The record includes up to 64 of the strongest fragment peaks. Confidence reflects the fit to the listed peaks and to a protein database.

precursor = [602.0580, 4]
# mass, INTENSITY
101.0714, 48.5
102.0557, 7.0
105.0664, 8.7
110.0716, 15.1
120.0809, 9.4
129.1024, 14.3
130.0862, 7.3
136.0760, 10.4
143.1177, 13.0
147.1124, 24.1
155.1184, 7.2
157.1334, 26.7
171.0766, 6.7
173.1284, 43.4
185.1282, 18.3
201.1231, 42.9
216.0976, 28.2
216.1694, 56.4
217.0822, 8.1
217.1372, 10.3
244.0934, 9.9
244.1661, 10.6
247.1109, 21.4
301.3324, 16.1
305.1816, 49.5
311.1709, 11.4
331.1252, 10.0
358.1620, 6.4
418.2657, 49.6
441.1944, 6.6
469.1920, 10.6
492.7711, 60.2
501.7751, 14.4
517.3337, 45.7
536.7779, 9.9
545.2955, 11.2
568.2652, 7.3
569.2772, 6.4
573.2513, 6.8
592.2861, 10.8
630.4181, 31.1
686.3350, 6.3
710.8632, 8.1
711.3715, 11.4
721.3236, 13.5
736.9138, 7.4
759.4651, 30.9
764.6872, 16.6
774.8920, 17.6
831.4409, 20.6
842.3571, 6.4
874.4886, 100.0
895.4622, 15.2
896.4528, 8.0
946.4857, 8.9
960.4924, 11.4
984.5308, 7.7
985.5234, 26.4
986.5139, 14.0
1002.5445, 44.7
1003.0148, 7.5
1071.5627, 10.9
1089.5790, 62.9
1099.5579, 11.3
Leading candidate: LATDNTQLQTRVETLECERGK (confidence 90%)
Molecular formula: C98H169N31O37S
Calculated monoisotopic mass: 2404.2016 Da
Cleavages seen: 9 of 20
Protein match: Nuclear mitotic apparatus protein 1 (Numa1, E9Q7G0)
Taxon: Mus musculus
Stretches of unproven order: L1-A2, T3-D4, N5-T6, T10-L15, C17-G20
Peak assignments: 101.0714 is Q immonium; 102.0557 is E immonium; 129.1024 is y1-H2O; 130.0862 is y1-NH3; 147.1124 is y1; 157.1334 is a2; 185.1282 is b2; 592.2861 is y5; 710.8632 is y12 2+; 711.3715 is y12 2+ 13C; 721.3236 is y6; 774.8920 is y13 2+; 831.4409 is y14 2+; 895.4622 is y15 2+; 1003.0148 is y17 2+
Probably co-isolated: LSQDEIVLGTK (2+), giving 201.1231 is b2; 305.1816 is y3; 418.2657 is y4; 517.3337 is y5; 573.2513 is b5; 630.4181 is y6; 686.3350 is b6; 759.4651 is y7; 874.4886 is y8; 1002.5445 is y9; 1089.5790 is y10

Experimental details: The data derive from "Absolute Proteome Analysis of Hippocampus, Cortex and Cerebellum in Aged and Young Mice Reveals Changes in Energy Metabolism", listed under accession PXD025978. The sample originates from Mus musculus. The sample: strain: C57BL/10J; extract: SDS lysate, MED FASP LysC and trypsin digest. Peptides were generated by digestion with trypsin. For these measurements the instrument was Q Exactive HF and fragmentation was done by HCD.